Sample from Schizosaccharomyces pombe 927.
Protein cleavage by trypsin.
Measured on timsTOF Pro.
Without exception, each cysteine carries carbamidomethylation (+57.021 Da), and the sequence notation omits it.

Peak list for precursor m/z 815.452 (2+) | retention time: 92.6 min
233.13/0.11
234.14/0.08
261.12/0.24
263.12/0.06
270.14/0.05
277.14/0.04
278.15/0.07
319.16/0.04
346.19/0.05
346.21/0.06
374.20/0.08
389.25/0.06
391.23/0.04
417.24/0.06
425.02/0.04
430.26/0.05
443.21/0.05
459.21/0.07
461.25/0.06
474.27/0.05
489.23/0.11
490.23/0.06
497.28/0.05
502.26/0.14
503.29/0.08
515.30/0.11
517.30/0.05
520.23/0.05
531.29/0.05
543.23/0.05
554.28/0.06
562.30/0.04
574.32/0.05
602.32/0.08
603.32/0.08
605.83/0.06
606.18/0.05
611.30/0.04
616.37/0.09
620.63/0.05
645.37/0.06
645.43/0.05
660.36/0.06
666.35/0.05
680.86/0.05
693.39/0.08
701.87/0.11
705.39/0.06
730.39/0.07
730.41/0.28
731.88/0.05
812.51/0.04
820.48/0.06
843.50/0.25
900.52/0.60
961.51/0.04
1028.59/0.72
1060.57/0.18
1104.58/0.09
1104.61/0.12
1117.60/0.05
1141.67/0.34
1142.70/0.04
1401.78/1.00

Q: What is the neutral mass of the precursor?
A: Neutral mass = 2 × (m/z − 1.00728) = 1628.889 Da.

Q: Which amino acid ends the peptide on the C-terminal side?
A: R, arginine.

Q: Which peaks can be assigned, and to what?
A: {"y3+ +TIR": 389.25, "y4+ +N": 503.29, "y5+ +I": 616.37, "y6+ +N": 730.41, "y7+ +L": 843.50, "y8+ +G": 900.52, "y9+ +Q": 1028.59, "y10+ +L": 1141.67, "y12+ +PY": 1401.78, "b4+": 489.23, "b5+ +L": 602.32, "b6+ +Q": 730.39, "a5+": 574.32, "int. PY-CO": 233.13, "int. PY": 261.12, "int. LPY": 374.20}

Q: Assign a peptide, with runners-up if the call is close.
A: {"DLPYLQGLNINTIR": 0.99}

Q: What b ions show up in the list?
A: b4, b5 and b6.

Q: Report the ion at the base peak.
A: m/z 1401.78 is assigned as y12+, that is, the last 12 residues (PYLQGLNINTIR), charge 1+.

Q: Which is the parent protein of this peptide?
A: 1,3-beta-glucanosyltransferase gas5 (gas5, O13692), residues 73 to 86.

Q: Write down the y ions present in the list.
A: y3, y4, y5, y6, y7, y8, y9, y10 and y12.